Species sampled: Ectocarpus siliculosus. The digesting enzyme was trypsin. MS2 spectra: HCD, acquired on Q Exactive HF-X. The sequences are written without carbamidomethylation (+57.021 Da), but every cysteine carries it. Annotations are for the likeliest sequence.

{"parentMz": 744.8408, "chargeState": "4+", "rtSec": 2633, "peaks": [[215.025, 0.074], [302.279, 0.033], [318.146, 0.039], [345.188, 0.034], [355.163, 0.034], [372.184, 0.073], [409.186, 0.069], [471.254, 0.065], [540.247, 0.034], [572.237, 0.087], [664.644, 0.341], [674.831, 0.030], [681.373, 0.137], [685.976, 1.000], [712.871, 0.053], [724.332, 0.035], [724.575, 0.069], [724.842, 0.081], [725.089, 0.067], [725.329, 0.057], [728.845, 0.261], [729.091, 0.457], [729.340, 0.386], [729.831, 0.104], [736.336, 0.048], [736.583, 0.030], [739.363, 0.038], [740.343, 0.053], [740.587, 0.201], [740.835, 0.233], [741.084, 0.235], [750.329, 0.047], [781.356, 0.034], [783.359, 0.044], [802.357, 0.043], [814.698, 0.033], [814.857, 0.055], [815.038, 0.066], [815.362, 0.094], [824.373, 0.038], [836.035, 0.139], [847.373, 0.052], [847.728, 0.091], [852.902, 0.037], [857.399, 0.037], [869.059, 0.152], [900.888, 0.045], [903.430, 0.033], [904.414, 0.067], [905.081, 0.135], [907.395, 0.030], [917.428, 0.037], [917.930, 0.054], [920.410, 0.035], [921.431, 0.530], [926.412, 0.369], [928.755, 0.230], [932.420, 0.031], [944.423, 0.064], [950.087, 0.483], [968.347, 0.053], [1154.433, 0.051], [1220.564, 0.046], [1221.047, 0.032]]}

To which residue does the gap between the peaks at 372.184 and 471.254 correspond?
The difference is 99.070, which corresponds to valine (V), residue mass 99.068.

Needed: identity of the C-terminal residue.
Arginine, symbol R.

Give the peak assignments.
685.976 (y18 3+), 921.431 (b9), 950.087 (y26 3+), 729.091 (parent-CH4SO 4+ isotope), 729.340 (parent-CH4SO 4+ 2nd isotope), 926.412 (y25 3+), 728.845 (parent-CH4SO 4+), 741.084 (parent-NH3 4+ 2nd isotope), 740.835 (parent-NH3 4+ isotope), 740.587 (parent-NH3 4+), 869.059 (y23 3+), 836.035 (y22 3+), 815.362 (y14 2+ isotope), 572.237 (y9 2+), 372.184 (b4), 409.186 (y3), 904.414 (b9-NH3), 471.254 (b5), 814.857 (y14 2+), 917.930 (b18 2+ isotope), 740.343 (parent-H2O 4+), 750.329 (y13 2+), 900.888 (y16 2+), 802.357 (y21 3+), 739.363 (b14 2+), 852.902 (b17 2+), 917.428 (b18 2+), 724.332 (y19 3+), 345.188 (y3-CH4SO), 540.247 (y9-CH4SO 2+), 355.163 (b4-NH3), 903.430 (b9-H2O), 932.420 (y8-CH4SO), 907.395 (y24 3+), 674.831 (b13 2+)

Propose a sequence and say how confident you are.
* KAGDVTYADVRGDEGVAEFSNRDDM(+15.99)SR: 0.99

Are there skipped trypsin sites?
Cleavage was missed after K1, R11 and R22, for a total of 3.

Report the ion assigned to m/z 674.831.
mz=674.831; ion=b13 2+; description=the first 13 residues (KAGDVTYADVRGD), charge 2+

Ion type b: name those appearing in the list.
b4, b5, b9, b13, b14, b17 and b18.

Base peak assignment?
You are looking at y18 3+ at m/z 685.976, which corresponds to the last 18 residues (VRGDEGVAEFSNRDDMSR), charge 3+.